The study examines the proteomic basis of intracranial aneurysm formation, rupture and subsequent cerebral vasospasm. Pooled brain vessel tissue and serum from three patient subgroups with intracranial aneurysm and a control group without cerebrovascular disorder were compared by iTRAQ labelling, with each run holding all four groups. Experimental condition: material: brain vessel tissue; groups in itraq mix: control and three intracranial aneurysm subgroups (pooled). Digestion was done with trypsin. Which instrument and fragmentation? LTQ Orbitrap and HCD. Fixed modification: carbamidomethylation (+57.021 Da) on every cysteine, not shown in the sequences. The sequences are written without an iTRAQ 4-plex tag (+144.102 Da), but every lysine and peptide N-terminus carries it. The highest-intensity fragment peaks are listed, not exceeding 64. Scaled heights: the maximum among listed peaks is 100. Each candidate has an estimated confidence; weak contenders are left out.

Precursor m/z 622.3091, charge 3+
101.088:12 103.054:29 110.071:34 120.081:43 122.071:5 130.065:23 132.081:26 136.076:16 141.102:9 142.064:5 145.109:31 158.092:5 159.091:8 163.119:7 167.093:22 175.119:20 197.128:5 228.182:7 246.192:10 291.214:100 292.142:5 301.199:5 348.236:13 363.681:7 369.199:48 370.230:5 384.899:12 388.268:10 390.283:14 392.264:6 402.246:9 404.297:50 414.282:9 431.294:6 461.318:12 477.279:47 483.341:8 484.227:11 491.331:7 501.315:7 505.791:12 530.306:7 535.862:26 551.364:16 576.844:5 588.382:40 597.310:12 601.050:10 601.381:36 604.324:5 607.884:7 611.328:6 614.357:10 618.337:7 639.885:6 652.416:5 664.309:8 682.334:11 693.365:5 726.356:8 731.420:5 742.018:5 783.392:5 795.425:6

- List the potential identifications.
  LHTDDELNWLDHGR, very strong, 99%

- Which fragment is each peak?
  175.119 y_1; 369.199 y_3; 484.227 y_4; 597.310 y_5; 783.392 y_6; 611.328 b_4; 726.356 b_5; 363.681 b_5 2+; 158.092 y_1-NH3; 110.071 imm H; 159.091 imm W; 145.109 cleaved tag

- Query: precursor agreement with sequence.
  The mass error is +3.7 ppm, as the calculated m/z is 622.3068.